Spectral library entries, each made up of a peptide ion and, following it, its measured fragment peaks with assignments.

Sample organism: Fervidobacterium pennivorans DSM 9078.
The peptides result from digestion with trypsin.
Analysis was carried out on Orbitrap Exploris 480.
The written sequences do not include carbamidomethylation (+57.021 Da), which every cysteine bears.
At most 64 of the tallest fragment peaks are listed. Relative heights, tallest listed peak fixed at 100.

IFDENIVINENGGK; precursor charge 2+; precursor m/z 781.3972
120.0807 (52) (imm. F);
129.1021 (62) (y(1)-H2O);
133.0429 (18);
136.0753 (17);
141.1022 (9);
147.1127 (14) (y(1));
166.0612 (9);
167.0931 (10);
169.0972 (9);
169.1334 (42);
175.1190 (23);
195.0877 (13);
197.1039 (24);
197.1291 (35);
200.1390 (15);
208.0712 (23);
225.0980 (100);
226.5524 (17);
233.1642 (36) (a(2));
244.1652 (27);
261.1581 (17) (b(2));
263.1035 (8);
284.1238 (30);
359.1197 (12) (int(DEN));
375.1976 (12) (y(4));
376.1863 (14) (b(3));
431.2018 (8);
472.2043 (8) (int(DENI));
504.2419 (13) (y(5));
514.2289 (11);
532.2388 (11);
578.3412 (12);
601.2580 (10) (b(5)-H2O);
602.2476 (8) (b(5)-NH3);
618.2835 (31) (y(6));
619.2763 (20) (b(5));
649.3790 (30);
731.3673 (37) (y(7));
738.3142 (18);
748.4510 (20);
756.3296 (23);
830.4351 (59) (y(8));
895.5143 (24);
896.5164 (25);
943.5176 (13) (y(9));
952.4487 (10);
953.4560 (12);
1024.5555 (16);
1025.5585 (18);
1057.5637 (13) (y(10));
1058.5470 (10) (b(9));
1125.5984 (14);
1126.6047 (19);
1163.5663 (17);
1226.6599 (14);
1227.6566 (18);
1250.5991 (9);
1251.5974 (10);
1301.6323 (21) (b(11));
1363.6908 (10);
1386.6837 (12);
1387.6862 (22);
1582.8035 (12);
1583.8053 (34)
ID confidence: 99%

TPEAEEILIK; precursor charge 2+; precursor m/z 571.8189
120.0808 (33);
129.1021 (79) (y(1)-H2O);
130.0656 (20);
130.0861 (48) (y(1)-NH3);
136.0755 (72);
147.1127 (100) (y(1));
155.1177 (26);
158.0962 (14);
159.0909 (31);
170.0603 (14);
171.1127 (66) (a(2));
175.1188 (23);
178.0531 (72);
183.1124 (20);
187.1438 (53);
199.1075 (86) (b(2));
200.1390 (100);
210.0251 (34);
215.1389 (14);
226.5381 (19);
226.5699 (14);
227.1022 (44);
228.1336 (24);
230.1293 (17);
235.1075 (25);
258.1214 (14);
260.1966 (63) (y(2));
263.1031 (25);
279.1331 (28);
298.1395 (14) (int(PEA));
310.1244 (22);
310.1764 (49);
312.1924 (44);
342.1774 (13);
373.2808 (33) (y(3));
425.2762 (18);
443.2149 (18) (int(AEEI));
457.2465 (16);
486.3633 (15) (y(4));
521.2948 (98) (y(9)++);
527.3518 (13);
553.3718 (24);
556.2068 (15);
635.3146 (26);
645.3372 (22);
657.2646 (17);
669.3054 (21) (int(PEAEEI));
685.3446 (12);
715.4045 (14);
738.3528 (32);
744.4514 (23) (y(6));
770.3567 (19) (b(7));
782.3914 (22);
802.4413 (46);
808.3942 (14);
815.4869 (74) (y(7));
837.4050 (17);
865.4030 (19);
885.4232 (55);
926.5286 (13);
939.5027 (18);
944.5283 (76) (y(8));
956.4630 (25);
1041.5780 (12) (y(9))
ID confidence: 99%

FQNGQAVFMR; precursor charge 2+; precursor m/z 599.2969
120.0811 (100) (imm. F);
129.1026 (9);
130.0656 (6);
130.0858 (2);
136.0761 (6);
147.1133 (4);
155.1182 (2);
157.1339 (2);
158.0928 (2) (y(1)-NH3);
165.1027 (38);
175.1194 (15) (y(1));
185.1293 (2);
185.1653 (13);
186.0903 (4);
199.1810 (2);
203.1217 (1);
213.1602 (5);
226.0828 (2);
226.5430 (3);
227.1767 (2);
237.1239 (6);
242.0821 (5);
243.1095 (2) (int(QN));
248.1395 (2) (a(2));
259.1085 (10) (b(2)-NH3);
265.1225 (1);
276.1349 (18) (b(2));
283.1046 (3);
289.1329 (2) (y(2)-NH3);
300.1306 (3) (int(QNG));
306.1600 (5) (y(2));
371.1703 (2) (int(NGQA));
390.1797 (1) (b(3));
394.1337 (1);
411.1588 (2);
436.2018 (3) (y(3)-NH3);
453.2290 (13) (y(3));
465.1700 (1);
482.1981 (2);
486.2681 (2);
508.2448 (2);
516.7573 (4);
552.2982 (9) (y(4));
623.3350 (16) (y(5));
648.3689 (2);
734.3688 (2) (y(6)-NH3);
751.3948 (6) (y(6));
791.3931 (2) (y(7)-NH3);
808.4154 (21) (y(7));
833.4327 (2);
887.4235 (2);
888.4082 (2);
905.4327 (10) (y(8)-NH3);
913.3810 (2);
922.4582 (68) (y(8));
932.4876 (2);
933.4493 (2);
969.4954 (1);
983.4080 (2);
984.4174 (6);
1016.4659 (3);
1033.4916 (12) (y(9)-NH3);
1050.5161 (2) (y(9));
1061.4866 (5)
ID confidence: 99%

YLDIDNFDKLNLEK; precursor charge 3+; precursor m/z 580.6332
120.0806 (40) (imm. F);
129.1021 (22) (y(1)-H2O);
130.0859 (11) (y(1)-NH3);
136.0755 (100) (imm. Y);
143.1180 (4);
147.1123 (13) (y(1));
157.1334 (9);
174.0546 (5);
175.1192 (3);
183.1131 (13);
183.1487 (5);
185.1276 (3);
187.1435 (3);
201.1230 (33) (int(LD-CO));
211.1428 (3);
215.1390 (4);
217.1334 (5);
226.5515 (40);
227.1751 (4);
228.1351 (3) (int(LN));
229.1175 (9) (int(LD));
230.0774 (3) (int(DN));
230.1143 (5);
235.1161 (6);
240.1342 (4);
242.1506 (4);
244.1653 (18);
245.1285 (10);
249.1595 (31) (a(2));
251.1017 (8);
258.1444 (3) (y(2)-H2O);
263.1037 (5) (int(FD));
276.1541 (3) (y(2));
277.1541 (6) (b(2));
299.1710 (6);
301.1875 (3);
313.1894 (3);
327.1656 (4);
411.2621 (4);
423.2218 (3);
468.2446 (3);
503.2838 (4) (y(4));
560.8022 (4) (y(9)++);
563.3177 (6);
597.3361 (6);
601.3719 (5);
603.8008 (4);
616.3668 (3) (y(5));
618.3127 (4) (y(10)++);
645.3312 (3);
655.3093 (3);
732.3720 (8) (y(12)++);
767.3937 (4);
788.9241 (3) (y(13)++);
807.4704 (7);
832.4676 (6);
833.4639 (6);
859.4844 (6) (y(7));
995.5425 (3);
996.5138 (3);
1001.4900 (3);
1006.5380 (4) (y(8));
1218.5828 (4) (y(10)-NH3);
1235.6171 (6) (y(10))
ID confidence: 99%